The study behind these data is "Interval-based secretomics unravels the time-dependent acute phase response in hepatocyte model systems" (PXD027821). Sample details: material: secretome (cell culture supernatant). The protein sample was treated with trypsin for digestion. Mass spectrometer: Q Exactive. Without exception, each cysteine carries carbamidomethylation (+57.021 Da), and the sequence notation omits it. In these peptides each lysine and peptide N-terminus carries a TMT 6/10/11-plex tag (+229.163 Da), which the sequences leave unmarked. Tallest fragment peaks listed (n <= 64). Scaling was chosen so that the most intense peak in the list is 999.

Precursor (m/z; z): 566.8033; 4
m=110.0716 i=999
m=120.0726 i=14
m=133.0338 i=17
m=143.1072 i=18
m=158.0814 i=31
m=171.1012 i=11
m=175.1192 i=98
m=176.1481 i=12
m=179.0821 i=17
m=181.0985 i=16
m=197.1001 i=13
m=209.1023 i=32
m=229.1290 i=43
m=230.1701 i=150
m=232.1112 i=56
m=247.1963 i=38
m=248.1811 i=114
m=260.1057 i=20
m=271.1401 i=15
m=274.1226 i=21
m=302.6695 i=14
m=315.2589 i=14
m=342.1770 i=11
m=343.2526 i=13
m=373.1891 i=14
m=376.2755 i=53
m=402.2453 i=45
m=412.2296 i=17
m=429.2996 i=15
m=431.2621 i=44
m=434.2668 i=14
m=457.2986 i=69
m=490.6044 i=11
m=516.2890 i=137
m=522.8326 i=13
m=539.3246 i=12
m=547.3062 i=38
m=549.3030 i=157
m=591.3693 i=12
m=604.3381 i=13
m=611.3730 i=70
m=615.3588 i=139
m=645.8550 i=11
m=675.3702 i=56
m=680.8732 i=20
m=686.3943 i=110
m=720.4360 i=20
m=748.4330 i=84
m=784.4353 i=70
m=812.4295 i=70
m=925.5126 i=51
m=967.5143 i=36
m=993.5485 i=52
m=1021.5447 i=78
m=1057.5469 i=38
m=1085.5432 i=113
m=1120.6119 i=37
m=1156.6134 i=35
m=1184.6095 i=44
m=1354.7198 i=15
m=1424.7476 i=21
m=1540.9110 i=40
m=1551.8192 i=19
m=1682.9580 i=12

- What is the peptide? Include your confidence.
  INM[+15.9949]AHLCVIGSHAVNGVAR
Posterior probability: 0.99
Next best: nothing close

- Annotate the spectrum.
  110.0716 imm H; 230.1701 whole tag; 615.3588 y6; 516.2890 y5; 1085.5432 b7; 686.3943 y7; 175.1192 y1; 748.4330 b5-CH4SO; 1021.5447 b7-CH4SO; 812.4295 b5; 611.3730 b4-CH4SO; 784.4353 a5; 457.2986 b2; 675.3702 b4; 232.1112 internal CV-CO; 925.5126 b6; 402.2453 y4; 1184.6095 b8; 229.1290 y2-NH3; 1057.5469 a7; 1120.6119 b8-CH4SO; 967.5143 y10; 1156.6134 a8; 209.1023 internal AH; 274.1226 internal LC; 260.1057 internal CV; 412.2296 y8++; 271.1401 internal VNG; 1354.7198 b10; 429.2996 a2; 373.1891 internal LCV; 315.2589 a1; 343.2526 b1; 604.3381 b3; 342.1770 internal AVNG

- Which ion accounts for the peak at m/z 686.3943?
  m/z 686.3943, ion y7, the last 7 residues (AVNGVAR), charge 1+.

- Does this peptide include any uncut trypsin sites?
  None present.

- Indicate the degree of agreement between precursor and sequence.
  Computed m/z 566.8043, giving -1.8 ppm error.

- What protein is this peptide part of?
  Glycogen phosphorylase, brain form (PYGB, P11216), residues 440 to 458.